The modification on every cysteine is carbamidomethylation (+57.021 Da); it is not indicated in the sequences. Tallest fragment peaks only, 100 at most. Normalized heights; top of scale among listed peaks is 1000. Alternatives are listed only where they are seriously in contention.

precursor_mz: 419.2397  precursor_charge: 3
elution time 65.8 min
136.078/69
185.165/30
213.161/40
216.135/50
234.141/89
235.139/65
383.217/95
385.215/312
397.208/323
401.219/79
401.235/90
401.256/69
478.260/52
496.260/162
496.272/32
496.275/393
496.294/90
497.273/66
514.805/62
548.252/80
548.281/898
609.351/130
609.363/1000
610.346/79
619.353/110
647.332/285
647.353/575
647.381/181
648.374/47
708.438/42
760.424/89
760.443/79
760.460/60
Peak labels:
234.141,y2
397.208,y3
496.275,y4
609.363,y5
708.438,y6
385.215,b3
548.281,b4
647.353,b5
760.443,b6
216.135,y2-H2O
478.260,y4-H2O
619.353,a5
185.165,internal VL-CO
213.161,internal VL
136.078,immonium Y
Likeliest peptide: RIDYVLVYSK
Est. probability: 99%
Modified residues: none; Calculated monoisotopic mass: 1254.6972 Da; Share of listed intensity explained: 70%; Bond coverage: 6 of 9; Source protein: Anoctamin (D915_000900, A0A4E0S3V9); Protein's organism: Fasciola hepatica; Order taken from the database: R1-D3, S9-K10

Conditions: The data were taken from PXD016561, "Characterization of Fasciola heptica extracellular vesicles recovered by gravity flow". Sample: Fasciola hepatica. Sample conditions: material: extracellular vesicles from excretory-secretory products; time: adult stage, 5 h culture; extract: gravity flow dialysis isolation. The proteins had been digested by trypsin.